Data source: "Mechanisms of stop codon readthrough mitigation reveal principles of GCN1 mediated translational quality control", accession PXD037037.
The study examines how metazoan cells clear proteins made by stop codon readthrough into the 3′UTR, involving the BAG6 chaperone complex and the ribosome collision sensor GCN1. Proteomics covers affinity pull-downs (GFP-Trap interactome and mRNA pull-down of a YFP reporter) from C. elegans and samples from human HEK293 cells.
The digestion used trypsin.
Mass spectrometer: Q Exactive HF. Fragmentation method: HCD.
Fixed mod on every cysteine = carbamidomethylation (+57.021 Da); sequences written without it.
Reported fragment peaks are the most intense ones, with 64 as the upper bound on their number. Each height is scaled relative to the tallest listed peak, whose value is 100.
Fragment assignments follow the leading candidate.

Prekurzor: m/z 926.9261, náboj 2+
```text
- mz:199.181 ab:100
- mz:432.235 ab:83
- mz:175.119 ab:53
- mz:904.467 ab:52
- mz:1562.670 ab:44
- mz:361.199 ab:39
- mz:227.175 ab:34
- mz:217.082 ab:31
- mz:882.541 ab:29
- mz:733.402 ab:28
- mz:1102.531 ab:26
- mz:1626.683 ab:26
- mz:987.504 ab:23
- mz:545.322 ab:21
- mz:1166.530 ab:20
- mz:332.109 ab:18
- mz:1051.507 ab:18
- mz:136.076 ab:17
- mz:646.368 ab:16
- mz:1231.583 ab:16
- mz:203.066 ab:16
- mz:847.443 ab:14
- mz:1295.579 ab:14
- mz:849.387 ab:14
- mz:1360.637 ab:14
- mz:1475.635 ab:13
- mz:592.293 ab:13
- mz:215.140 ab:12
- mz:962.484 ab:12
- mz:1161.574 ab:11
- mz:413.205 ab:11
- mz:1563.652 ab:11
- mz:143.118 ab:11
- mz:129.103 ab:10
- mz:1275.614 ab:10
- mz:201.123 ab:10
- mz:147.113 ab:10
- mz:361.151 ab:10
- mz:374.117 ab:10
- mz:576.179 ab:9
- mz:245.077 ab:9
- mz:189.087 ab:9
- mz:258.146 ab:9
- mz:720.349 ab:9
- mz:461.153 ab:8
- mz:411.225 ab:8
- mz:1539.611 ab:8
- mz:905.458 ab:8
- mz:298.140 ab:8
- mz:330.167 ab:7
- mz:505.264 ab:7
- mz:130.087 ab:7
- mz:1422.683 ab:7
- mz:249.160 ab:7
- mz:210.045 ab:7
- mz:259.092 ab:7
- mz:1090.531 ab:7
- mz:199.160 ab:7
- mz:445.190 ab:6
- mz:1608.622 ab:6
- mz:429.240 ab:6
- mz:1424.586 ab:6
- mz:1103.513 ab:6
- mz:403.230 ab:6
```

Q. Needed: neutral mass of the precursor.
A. Take the m/z, subtract 1.00728, multiply what remains by 2, and you get 1851.838 Da.

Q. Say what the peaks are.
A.
175.119  y(1)
361.199  y(2)
432.235  y(3)
545.322  y(4)
646.368  y(5)
733.402  y(6)
847.443  y(7)
904.467  y(8)
1051.507  y(9)
1166.530  y(10)
1295.579  y(11)
1626.683  y(14)
227.175  b(2)
429.240  b(4)
987.504  y(9)-CH4SO
1102.531  y(10)-CH4SO
1562.670  y(14)-CH4SO
411.225  b(4)-H2O
1475.635  b(14)-NH3
199.181  a(2)
189.087  internal-ST
201.123  internal-IS
203.066  internal-SD
215.140  internal-TI
217.082  internal-DE-CO
245.077  internal-DE
259.092  internal-EE
332.109  internal-SDE
461.153  internal-SDEE

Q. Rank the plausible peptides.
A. LISDEEDM[Oxidation]GNSTIAWR
Conf.: almost certain, 99%
Next best: none in contention